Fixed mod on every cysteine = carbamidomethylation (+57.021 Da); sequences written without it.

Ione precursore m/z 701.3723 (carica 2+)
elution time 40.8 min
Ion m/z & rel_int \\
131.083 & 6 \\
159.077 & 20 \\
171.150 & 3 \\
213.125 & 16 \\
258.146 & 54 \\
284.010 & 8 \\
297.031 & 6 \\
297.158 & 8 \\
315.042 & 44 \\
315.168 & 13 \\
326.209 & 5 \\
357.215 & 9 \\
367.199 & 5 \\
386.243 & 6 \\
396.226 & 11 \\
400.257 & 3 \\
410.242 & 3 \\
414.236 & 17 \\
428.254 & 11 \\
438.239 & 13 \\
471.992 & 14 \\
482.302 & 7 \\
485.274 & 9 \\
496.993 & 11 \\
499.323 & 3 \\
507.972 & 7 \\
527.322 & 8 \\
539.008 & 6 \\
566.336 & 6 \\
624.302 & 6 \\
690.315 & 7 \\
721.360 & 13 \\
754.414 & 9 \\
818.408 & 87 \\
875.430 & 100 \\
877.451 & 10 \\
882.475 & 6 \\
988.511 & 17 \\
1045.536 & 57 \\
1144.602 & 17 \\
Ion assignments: 131.083 a2; 159.077 b2; 258.146 b3; 357.215 b4; 367.199 y3; 386.243 a5; 396.226 b5-H2O; 414.236 b5; 438.239 y4; 499.323 a6; 527.322 b6; 566.336 b7-H2O; 624.302 y6; 721.360 y7; 818.408 y8; 875.430 y9; 988.511 y10; 1045.536 y11; 1144.602 y12
Potential peptides: {"SAVVGLGPPGEAGYK": "99%"}
Chemical formula: C63H100N16O20; Calculated monoisotopic mass: 1400.7300 Da; Precursor mass error: +0.0 ppm; Matched intensity: 69%; Cleavages seen: 10 of 14; Protein match: Interleukin-4 receptor subunit alpha (IL4R, P24394); Precursor neutral mass: 1400.730 Da; Residues whose order the peaks leave open: S1-A2, G10-E11, G13-K15

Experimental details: Taxon: Homo sapiens. Method used for fragmentation: HCD.